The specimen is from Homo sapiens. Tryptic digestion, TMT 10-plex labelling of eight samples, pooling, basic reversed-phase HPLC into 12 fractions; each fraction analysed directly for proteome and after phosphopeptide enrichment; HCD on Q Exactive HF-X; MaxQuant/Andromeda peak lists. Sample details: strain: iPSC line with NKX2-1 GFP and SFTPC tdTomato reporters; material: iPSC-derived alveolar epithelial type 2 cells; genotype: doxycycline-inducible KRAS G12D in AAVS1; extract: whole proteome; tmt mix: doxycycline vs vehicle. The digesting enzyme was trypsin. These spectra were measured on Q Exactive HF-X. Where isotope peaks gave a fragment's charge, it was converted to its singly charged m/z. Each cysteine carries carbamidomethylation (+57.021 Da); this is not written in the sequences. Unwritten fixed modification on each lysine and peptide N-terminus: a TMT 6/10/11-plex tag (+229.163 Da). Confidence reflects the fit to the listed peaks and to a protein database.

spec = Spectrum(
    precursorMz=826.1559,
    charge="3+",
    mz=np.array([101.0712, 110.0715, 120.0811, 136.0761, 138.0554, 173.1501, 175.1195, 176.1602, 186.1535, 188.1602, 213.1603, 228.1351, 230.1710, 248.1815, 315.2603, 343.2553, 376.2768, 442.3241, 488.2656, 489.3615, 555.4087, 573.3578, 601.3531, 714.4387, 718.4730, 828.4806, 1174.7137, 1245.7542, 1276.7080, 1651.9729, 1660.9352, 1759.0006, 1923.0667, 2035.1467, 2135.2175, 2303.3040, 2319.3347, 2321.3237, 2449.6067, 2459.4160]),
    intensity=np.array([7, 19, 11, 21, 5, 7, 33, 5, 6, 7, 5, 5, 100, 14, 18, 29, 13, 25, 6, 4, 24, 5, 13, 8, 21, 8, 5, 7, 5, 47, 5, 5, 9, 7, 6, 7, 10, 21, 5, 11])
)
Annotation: 175.12 -> y1 | 1759.00 -> y13 | 2035.15 -> y15 | 343.26 -> b1 | 442.32 -> b2 | 555.41 -> b3 | 718.47 -> b4 | 1174.71 -> b8 | 315.26 -> a1 | 573.36 -> int(TNK) | 601.35 -> int(NKE) | 714.44 -> int(NKEL) | 101.07 -> Q immonium | 136.08 -> Y immonium | 230.17 -> intact tag
Top candidate: IVIYVQQTTNKELAIER, probability 0.90
Modifications: only the fixed ones; Chemical formula: C106[13C]8H192N26[15N]2O32; Precursor mass error: -0.3 ppm; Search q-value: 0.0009; Source protein: Rab GTPase-activating protein 1 (RABGAP1, Q9Y3P9); Location: 329-345; Taxon: Homo sapiens; Residues the ladder does not order: V5-T8, T9-E16